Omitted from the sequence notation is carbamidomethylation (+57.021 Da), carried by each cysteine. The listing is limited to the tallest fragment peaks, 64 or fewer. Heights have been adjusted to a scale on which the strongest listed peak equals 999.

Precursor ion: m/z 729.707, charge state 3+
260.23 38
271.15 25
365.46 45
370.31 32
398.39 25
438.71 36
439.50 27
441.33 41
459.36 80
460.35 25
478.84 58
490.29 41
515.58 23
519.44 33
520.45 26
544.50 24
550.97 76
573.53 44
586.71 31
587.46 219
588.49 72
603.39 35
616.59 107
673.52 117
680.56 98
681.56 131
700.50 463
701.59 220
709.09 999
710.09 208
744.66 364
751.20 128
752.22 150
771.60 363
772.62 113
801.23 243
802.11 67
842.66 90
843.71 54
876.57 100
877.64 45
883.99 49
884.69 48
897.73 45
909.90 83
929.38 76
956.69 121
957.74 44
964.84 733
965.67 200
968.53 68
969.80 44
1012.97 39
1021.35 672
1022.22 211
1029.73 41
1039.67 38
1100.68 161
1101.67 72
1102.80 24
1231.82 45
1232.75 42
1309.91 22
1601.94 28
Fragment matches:
260.23 → y2 +IK
459.36 → y4 +QA
587.46 → y5 +Q
700.50 → y6 +I
771.60 → y7 +A
842.66 → y8 +A
956.69 → y9 +N
478.84 → y9^2+
544.50 → y10^2+ +M
909.90 → y17^2+
271.15 → b3 +[+43.0058]-GLG
370.31 → b4 +V
1029.73 → b10
515.58 → b10^2+
1100.68 → b11 +A
550.97 → b11^2+
616.59 → b12^2+ +M
673.52 → b13^2+ +N
709.09 → b14^2+ +A
744.66 → b15^2+ +A
801.23 → b16^2+ +I
964.84 → b19^2+ +QQA
1021.35 → b20^2+ +I
441.33 → y4-H2O
460.35 → y4 13C
588.49 → y5 13C
772.62 → y7 13C
843.71 → y8 13C
957.74 → y9 13C
1101.67 → b11 13C
Proposed peptides:
1. [+43.0058]-GLGVDSVDKDAMNAAIQQAIK, 70%

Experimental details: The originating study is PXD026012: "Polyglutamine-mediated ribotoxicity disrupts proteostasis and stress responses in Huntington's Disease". The study's record names Homo sapiens and Mus musculus. Sample conditions: method: CID, ion trap MS/MS peak list (MaxQuant). Proteins were digested with trypsin. The fragment scans are low resolution (about ±0.5 m/z).